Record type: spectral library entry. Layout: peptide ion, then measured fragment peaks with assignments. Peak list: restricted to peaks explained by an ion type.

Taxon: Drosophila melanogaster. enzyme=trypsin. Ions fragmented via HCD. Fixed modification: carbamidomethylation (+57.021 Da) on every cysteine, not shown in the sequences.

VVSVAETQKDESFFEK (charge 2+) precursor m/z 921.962
120.082 54 immonium F
129.103 81 y1-H2O
147.113 44 y1
159.113 39 VS-CO internal
171.113 26 VA internal
171.150 77 a2
187.109 28 VS internal
199.145 78 b2
258.146 40 y2-H2O
268.167 100 b3-H2O
276.156 42 y2
286.177 81 b3
357.215 21 VSVA internal
367.234 44 b4-H2O
423.225 38 y3
657.327 34 y5
822.893 32 y14++
901.397 53 y7
1029.488 45 y8
1157.549 22 y9
1258.603 56 y10
1369.626 20 y11-H2O
1387.641 38 y11
1458.679 85 y12
1644.771 21 y14
Match confidence: 0.99

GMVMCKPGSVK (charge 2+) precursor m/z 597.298
104.053 20 immonium M
129.103 100 y1-H2O
130.087 31 y1-NH3
147.113 40 y1
161.075 37 a2
189.070 66 b2
203.122 49 MV-CO internal
231.117 16 MV internal
288.139 40 b3
289.134 14 CK internal
292.079 10 MC internal
453.732 9 y8++
469.277 17 y5-H2O
487.289 74 y5
503.266 10 y9++
615.384 24 y6
775.417 53 y7
906.459 58 y8
1005.527 26 y9
Match confidence: 0.99

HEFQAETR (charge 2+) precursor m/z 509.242
110.072 100 immonium H
120.081 7 immonium F
175.120 22 y1
239.115 25 a2
249.099 13 b2-H2O
267.110 49 b2
276.168 27 y2
396.169 12 b3-H2O
476.249 5 y4
604.308 9 y5
751.377 66 y6
880.418 48 y7
Match confidence: 0.99

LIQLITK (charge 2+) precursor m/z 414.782
101.072 14 immonium Q
129.103 26 y1-H2O
130.087 11 y1-NH3
147.113 22 y1
199.181 100 a2
227.176 17 b2
248.161 34 y2
355.235 25 b3
361.246 20 y3
474.330 16 y4
584.379 18 y5-H2O
585.364 35 y5-NH3
602.390 44 y5
715.474 22 y6
Match confidence: 0.98